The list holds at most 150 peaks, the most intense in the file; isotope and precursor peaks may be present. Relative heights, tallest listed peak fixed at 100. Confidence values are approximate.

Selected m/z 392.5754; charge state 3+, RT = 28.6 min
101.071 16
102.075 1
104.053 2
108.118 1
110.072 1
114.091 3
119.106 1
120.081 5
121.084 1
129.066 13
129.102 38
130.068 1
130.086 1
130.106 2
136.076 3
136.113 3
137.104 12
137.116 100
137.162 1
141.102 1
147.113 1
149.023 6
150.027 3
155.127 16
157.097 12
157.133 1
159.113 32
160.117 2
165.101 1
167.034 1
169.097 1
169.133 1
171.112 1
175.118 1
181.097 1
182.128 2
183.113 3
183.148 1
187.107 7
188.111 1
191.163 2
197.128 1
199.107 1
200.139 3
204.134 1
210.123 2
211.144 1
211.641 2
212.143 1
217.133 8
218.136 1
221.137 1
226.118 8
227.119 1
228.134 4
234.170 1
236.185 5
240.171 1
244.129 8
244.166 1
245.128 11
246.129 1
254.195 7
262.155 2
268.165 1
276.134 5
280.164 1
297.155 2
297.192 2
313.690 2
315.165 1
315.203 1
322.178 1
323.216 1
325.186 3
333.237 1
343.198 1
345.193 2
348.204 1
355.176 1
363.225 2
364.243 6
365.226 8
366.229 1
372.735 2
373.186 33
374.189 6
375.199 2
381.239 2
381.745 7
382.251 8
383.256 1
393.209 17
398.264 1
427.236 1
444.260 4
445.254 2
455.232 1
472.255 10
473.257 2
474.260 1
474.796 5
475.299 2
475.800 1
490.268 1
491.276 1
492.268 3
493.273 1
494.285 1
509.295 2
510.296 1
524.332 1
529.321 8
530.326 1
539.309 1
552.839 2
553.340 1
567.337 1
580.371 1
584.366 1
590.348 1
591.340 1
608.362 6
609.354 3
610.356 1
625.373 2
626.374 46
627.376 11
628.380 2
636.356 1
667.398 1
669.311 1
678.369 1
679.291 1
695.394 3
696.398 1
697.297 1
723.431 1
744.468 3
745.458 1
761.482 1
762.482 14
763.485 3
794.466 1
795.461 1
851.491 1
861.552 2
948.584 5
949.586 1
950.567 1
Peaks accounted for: [(101.07, "a2"), (102.08, "a2 iso1"), (120.08, "imm. F"), (121.08, "imm. F iso1"), (129.07, "b2"), (130.07, "b2 iso1"), (137.12, "y1-H2O"), (155.13, "y1"), (200.14, "a3"), (210.12, "b3-H2O"), (226.12, "internal-GVS-H2O"), (227.12, "internal-GVS-H2O iso1"), (228.13, "b3"), (236.19, "y2-H2O"), (244.13, "internal-GVS"), (254.20, "y2"), (297.16, "b4-H2O"), (313.69, "y5^2+"), (315.17, "b4"), (323.22, "internal-SVK[+8.0142]"), (333.24, "internal-VK[+8.0142]P"), (343.20, "internal-GVSV"), (364.24, "y3-H2O"), (365.23, "y3-NH3"), (366.23, "y3-NH3 iso1"), (373.19, "internal-PFQ"), (374.19, "internal-PFQ iso1"), (375.20, "internal-FQV"), (381.24, "internal-K[+8.0142]PF"), (381.75, "y6^2+"), (382.25, "y3"), (383.26, "y3 iso1"), (472.26, "internal-PFQV"), (473.26, "internal-PFQV iso1"), (474.26, "internal-PFQV iso2"), (474.80, "y8^2+"), (475.30, "y8^2+ iso1"), (475.80, "y8^2+ iso2"), (509.30, "internal-K[+8.0142]PFQ"), (510.30, "internal-K[+8.0142]PFQ iso1"), (524.33, "y9^2+"), (529.32, "y4"), (530.33, "y4 iso1"), (552.84, "y10^2+"), (553.34, "y10^2+ iso1"), (626.37, "y5"), (627.38, "y5 iso1"), (628.38, "y5 iso2"), (745.46, "y6-NH3"), (762.48, "y6"), (763.49, "y6 iso1"), (794.47, "b8"), (861.55, "y7"), (948.58, "y8"), (949.59, "y8 iso1")]
Candidate: AGVSVK[+8.0142]PFQVK[+8.0142]
Conf.: 99%
Calculated mass: 1174.7045 Da
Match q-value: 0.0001
Source protein: DNA topoisomerase 2-beta (TOP2B, Q02880)
Position in protein: 368-378
Protein's organism: Homo sapiens
Neutral mass: 1174.704 Da
Stretches of unproven order: none

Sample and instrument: Sample source (organism): Homo sapiens. Experimental condition: strain: HEK293T; material: nuclear extract pull-down; extract: mononucleosome pull-down, in-gel digest; bait: H2AK119ub1 mononucleosome and unmodified H2A mononucleosome mixed. Protein digestion was performed with trypsin. The fragmentation method was HCD, and the measurements were made on Q Exactive.